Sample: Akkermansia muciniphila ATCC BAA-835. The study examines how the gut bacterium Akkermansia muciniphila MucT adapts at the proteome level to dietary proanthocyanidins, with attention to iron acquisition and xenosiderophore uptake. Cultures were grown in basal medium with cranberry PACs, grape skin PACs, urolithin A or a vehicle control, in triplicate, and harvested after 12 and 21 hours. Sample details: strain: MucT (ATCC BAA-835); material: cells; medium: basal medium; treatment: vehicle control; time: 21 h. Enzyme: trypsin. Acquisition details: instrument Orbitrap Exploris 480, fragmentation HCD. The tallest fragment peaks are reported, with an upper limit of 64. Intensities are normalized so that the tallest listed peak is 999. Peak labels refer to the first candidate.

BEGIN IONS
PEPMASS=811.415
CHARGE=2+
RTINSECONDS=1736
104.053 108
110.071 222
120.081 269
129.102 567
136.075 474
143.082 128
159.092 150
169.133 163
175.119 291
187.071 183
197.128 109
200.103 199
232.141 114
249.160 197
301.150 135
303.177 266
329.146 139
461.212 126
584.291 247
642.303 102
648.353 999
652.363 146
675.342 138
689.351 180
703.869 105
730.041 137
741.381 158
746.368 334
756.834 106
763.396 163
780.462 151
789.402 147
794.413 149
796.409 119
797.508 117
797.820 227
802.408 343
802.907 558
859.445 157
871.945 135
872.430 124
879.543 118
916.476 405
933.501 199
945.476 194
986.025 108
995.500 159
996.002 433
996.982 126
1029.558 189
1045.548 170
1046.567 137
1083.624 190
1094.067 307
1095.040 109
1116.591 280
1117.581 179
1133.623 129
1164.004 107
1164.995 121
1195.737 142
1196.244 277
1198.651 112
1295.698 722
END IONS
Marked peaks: 175.119 is y1 +R, 232.141 is y2 +G, 763.396 is y8, 933.501 is y10 +GL, 1133.623 is y12 +SL, 689.351 is y7-NH3, 746.368 is y8-NH3, 916.476 is y10-NH3, 1029.558 is y11-NH3, 1116.591 is y12-NH3, 802.408 is p-H2O²⁺, 802.907 is p-NH3²⁺, 120.081 is imm F, 159.092 is imm W
Best candidate: SGTGWSLGLGGGGFRGR
Conf.: 90%
Elemental formula: C70H108N24O21 | Explained intensity: 26% | Cleavages seen: 5 of 16 | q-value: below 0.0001 | Protein match: Lipoprotein (Amuc_0897, B2UQJ5) | Measured neutral mass: 1620.815 Da | Residues whose order the peaks leave open: S1-W5, S6-L7, G8-L9, G10-R15